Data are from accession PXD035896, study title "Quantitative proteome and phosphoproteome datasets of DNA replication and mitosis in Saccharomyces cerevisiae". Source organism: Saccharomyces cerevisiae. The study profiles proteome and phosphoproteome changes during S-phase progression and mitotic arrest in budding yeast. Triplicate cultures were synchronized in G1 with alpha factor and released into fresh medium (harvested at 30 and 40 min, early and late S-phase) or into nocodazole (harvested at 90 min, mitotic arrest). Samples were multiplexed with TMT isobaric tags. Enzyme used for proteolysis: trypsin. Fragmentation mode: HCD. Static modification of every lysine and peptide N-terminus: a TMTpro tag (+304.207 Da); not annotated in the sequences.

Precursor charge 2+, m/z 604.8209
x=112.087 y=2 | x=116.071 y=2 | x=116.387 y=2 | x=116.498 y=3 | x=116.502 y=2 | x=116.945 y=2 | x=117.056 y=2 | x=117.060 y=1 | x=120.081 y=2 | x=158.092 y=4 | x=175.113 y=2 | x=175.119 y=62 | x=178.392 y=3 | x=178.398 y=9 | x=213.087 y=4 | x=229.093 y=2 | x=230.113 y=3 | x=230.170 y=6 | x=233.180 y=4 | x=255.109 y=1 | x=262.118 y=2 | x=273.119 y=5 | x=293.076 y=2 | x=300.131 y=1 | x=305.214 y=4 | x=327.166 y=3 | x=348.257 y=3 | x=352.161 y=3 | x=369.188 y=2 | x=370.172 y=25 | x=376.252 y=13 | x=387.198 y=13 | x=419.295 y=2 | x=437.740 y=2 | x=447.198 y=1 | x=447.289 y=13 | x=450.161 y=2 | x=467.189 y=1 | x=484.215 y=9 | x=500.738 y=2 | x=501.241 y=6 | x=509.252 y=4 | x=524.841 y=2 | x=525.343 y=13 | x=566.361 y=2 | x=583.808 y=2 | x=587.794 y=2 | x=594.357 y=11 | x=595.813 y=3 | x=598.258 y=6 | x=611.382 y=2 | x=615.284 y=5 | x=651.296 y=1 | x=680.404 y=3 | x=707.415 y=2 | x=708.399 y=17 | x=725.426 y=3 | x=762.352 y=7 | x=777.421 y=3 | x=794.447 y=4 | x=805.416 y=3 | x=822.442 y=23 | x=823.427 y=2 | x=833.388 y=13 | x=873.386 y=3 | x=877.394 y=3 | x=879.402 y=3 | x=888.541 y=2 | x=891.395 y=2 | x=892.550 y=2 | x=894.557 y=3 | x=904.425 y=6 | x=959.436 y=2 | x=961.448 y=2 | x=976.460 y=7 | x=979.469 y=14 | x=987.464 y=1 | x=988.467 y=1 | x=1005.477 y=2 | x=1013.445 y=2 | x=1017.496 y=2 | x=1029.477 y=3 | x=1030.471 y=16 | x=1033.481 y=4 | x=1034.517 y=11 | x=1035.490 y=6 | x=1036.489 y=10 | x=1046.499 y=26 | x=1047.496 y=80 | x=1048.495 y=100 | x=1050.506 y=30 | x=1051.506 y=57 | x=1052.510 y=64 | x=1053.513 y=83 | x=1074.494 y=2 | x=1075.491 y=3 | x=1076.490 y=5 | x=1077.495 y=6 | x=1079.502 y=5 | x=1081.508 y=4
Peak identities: y1 at 175.119, y3-NH3 at 370.172, b5 at 822.442, b4 at 708.399, b1 at 376.252, y3 at 387.198, b2 at 447.289, y7 at 833.388, b3 at 594.357, b7 at 1034.517, y4-NH3 at 484.215, y6 at 762.352, y4 at 501.241, y5-NH3 at 598.258, y2-NH3 at 273.119, y5 at 615.284, y1-NH3 at 158.092, a5 at 794.447, whole tag at 305.214, a1 at 348.257, a4 at 680.404, b5-NH3 at 805.416, parent-H2O 2+ at 595.813, a3 at 566.361, a2 at 419.295, Imm-R-NH3 at 112.087, b7-NH3 at 1017.496, y3-H2O at 369.188, Imm-F at 120.081, int AFNN at 447.198
What it could be: {"AAFNNPDR": "99%"}
Calculated monoisotopic mass: 1207.6270 Da; Precursor error: +0.2 ppm; Backbone bonds with an ion: 6 of 7; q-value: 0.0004; Source protein: UV excision repair protein RAD23 (RAD23, P32628); Precursor neutral mass: 1207.627 Da